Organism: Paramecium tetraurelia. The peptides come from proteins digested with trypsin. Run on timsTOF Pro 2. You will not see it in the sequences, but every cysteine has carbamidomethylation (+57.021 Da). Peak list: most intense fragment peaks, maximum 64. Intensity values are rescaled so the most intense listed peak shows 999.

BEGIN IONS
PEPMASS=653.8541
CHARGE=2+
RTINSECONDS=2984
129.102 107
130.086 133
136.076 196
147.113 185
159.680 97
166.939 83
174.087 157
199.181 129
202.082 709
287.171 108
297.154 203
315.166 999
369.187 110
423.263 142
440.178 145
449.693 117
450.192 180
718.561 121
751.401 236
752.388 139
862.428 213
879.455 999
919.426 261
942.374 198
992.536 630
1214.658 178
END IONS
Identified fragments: 147.11 y1 | 423.26 y3 | 751.40 y6 | 879.46 y7 | 992.54 y8 | 202.08 b2 | 315.17 b3 | 129.10 y1-H2O | 130.09 y1-NH3 | 862.43 y7-NH3 | 297.15 b3-H2O | 174.09 a2 | 287.17 a3 | 136.08 Imm-Y
Best match: NSLIQDNVYIK
Certainty: 99%
Other possibilities: none found
Mods: none; Elemental formula: C58H95N15O19; Precursor mass error: +0.6 ppm; Share of listed intensity explained: 74%; Cleavages seen: 6 of 10; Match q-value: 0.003